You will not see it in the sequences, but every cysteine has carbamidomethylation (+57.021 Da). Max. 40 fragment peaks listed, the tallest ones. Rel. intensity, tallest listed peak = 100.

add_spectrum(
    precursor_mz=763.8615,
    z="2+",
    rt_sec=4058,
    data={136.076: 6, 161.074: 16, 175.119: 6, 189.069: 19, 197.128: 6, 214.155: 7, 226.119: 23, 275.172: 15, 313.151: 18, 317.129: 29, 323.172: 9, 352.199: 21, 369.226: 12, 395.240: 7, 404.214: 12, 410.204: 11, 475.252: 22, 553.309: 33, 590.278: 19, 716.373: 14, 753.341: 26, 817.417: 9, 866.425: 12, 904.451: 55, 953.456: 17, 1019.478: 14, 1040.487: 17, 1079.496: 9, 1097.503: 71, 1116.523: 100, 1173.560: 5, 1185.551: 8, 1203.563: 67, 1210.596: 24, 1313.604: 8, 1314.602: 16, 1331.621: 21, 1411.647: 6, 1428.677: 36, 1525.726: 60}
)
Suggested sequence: GMQIGSSLYDAEGAK
Probability: 0.99
PTMs: none; Elemental formula: C64H103N17O24S; Calculated monoisotopic mass: 1525.7083 Da; Precursor error: +0.1 ppm; Share of listed intensity explained: 35%; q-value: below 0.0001; Protein: Phosphoglycerate kinase (g.25710, A0A1B6FQ82); Protein positions: 248-262; Neutral mass: 1525.708 Da
Peak labels:
- imm. Y, 136.076
- a2, 161.074
- b2, 189.069
- y3, 275.172
- b3, 317.129
- y4, 404.214
- y5, 475.252
- y6, 590.278
- y7, 753.341
- y8, 866.425
- y9, 953.456
- y10, 1040.487
- y11-H2O, 1079.496
- y11, 1097.503
- y12, 1210.596

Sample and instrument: Proteins were subjected to digestion with trypsin. MS used: Orbitrap Fusion Lumos.